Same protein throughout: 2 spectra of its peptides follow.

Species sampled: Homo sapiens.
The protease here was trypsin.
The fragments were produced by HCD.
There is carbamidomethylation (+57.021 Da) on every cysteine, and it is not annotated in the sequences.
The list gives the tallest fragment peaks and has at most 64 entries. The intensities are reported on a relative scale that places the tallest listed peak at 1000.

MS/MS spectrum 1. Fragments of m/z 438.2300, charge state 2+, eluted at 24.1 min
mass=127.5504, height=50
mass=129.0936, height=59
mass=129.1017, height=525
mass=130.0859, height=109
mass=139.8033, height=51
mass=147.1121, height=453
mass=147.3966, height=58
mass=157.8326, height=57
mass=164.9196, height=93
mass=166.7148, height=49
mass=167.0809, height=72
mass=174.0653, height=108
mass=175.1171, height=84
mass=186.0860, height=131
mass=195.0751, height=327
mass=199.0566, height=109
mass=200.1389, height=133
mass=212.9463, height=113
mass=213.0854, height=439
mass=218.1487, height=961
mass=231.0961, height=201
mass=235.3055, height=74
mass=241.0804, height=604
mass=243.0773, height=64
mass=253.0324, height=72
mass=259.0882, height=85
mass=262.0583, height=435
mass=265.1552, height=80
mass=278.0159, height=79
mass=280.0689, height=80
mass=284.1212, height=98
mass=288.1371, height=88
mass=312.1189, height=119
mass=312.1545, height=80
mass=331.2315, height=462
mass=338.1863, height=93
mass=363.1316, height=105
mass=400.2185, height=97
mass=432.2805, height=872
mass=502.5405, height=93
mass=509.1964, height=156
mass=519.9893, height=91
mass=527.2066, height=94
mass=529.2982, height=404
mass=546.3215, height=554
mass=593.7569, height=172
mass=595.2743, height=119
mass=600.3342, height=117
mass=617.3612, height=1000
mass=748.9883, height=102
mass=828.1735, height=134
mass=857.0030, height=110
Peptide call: EEANTIAK, 90%
Peak identities:
y1-H2O+: 129.1017
y1-NH3+: 130.0859
y1+: 147.1121
int. AN: 186.0860
y2-H2O+: 200.1389
y2+: 218.1487
a2+: 231.0961
b2-H2O+: 241.0804
b2+: 259.0882
y5-NH3++: 265.1552
b3-H2O+: 312.1189
y3+: 331.2315
int. ANTI: 400.2185
y4+: 432.2805
b5-H2O+: 527.2066
y5-NH3+: 529.2982
y5+: 546.3215
y6-NH3+: 600.3342
y6+: 617.3612

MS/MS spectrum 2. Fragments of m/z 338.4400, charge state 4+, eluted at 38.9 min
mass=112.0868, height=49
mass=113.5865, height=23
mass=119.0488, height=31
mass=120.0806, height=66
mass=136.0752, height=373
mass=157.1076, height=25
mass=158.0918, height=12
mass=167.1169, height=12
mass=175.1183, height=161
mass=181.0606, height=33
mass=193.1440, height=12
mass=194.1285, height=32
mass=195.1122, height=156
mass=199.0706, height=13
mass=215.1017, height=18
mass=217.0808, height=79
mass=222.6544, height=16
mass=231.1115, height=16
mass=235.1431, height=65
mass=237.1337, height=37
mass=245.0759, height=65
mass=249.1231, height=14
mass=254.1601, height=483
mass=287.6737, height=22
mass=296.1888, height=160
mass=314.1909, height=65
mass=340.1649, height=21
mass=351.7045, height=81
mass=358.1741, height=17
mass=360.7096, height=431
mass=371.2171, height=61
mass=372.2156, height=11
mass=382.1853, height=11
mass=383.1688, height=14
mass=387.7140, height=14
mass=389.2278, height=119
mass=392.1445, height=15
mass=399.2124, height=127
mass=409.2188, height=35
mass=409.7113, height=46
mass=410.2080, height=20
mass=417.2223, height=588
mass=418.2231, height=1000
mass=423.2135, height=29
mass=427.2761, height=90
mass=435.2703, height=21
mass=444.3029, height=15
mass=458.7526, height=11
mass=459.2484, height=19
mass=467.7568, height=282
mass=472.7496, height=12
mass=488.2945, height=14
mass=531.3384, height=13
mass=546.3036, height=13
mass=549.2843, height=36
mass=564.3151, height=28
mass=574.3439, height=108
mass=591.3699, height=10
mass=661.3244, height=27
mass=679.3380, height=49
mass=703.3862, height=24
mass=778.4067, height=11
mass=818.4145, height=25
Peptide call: RPYVDEFLRR, 90%
Peak identities:
Imm-R-NH3: 112.0868
Imm-F: 120.0806
Imm-Y: 136.0752
y1-H2O+: 157.1076
y1-NH3+: 158.0918
y1+: 175.1183
int. VD: 215.1017
int. DE-CO: 217.0808
y3++: 222.6544
b2-NH3+: 237.1337
int. DE: 245.0759
b2+: 254.1601
y4-NH3++: 287.6737
y4++: 296.1888
y2-NH3+: 314.1909
y5-H2O++: 351.7045
y5++: 360.7096
a3+: 389.2278
int. DEF: 392.1445
b3-H2O+: 399.2124
y6-H2O++: 409.2188
y6-NH3++: 409.7113
b3+: 417.2223
y6++: 418.2231
y3-NH3+: 427.2761
y3+: 444.3029
y7-H2O++: 458.7526
y7-NH3++: 459.2484
y7++: 467.7568
int. EFLR: 546.3036
y8++: 549.2843
y4-NH3+: 574.3439
y4+: 591.3699
y5-NH3+: 703.3862
y6-NH3+: 818.4145

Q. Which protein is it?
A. Carboxy-terminal domain RNA polymerase II polypeptide A small phosphatase 2 (CTDSP2, O14595).

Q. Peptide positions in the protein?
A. EEANTIAK (64-71), RPYVDEFLRR (143-152).

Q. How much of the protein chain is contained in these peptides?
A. Together they cover 18 out of 271 residues (7%).